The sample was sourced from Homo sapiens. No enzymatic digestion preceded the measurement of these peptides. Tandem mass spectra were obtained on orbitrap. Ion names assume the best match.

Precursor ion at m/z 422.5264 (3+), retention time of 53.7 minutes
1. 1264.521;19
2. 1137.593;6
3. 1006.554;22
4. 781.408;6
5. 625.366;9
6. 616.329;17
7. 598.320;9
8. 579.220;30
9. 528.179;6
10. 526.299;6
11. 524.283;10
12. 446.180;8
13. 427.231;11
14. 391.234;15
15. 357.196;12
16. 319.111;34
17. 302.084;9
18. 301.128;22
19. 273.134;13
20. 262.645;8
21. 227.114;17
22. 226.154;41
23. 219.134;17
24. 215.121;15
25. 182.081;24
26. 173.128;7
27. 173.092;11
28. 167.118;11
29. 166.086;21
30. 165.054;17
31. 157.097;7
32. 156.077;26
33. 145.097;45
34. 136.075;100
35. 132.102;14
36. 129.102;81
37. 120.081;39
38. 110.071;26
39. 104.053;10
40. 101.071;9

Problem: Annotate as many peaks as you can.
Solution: 156.077 -> y1; 227.114 -> y2; 427.231 -> y4; 524.283 -> y5; 262.645 -> y5^2; 301.128 -> b2; 579.220 -> b4; 446.180 -> b3-H2O; 273.134 -> a2; 110.071 -> imm. H; 136.075 -> imm. Y

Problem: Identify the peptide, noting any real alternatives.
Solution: HYYDYPSIAH
Est. probability: 0.99

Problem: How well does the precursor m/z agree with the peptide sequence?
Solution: Since the calculated m/z is 422.5244, the error works out to +4.8 ppm.

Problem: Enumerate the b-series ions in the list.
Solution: b2 and b4.

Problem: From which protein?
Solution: Integrin beta-1 (ITGB1, P05556), residues 312 to 321.

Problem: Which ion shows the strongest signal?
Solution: m/z: 136.075 | Ion: imm. Y | Description: the immonium ion of tyrosine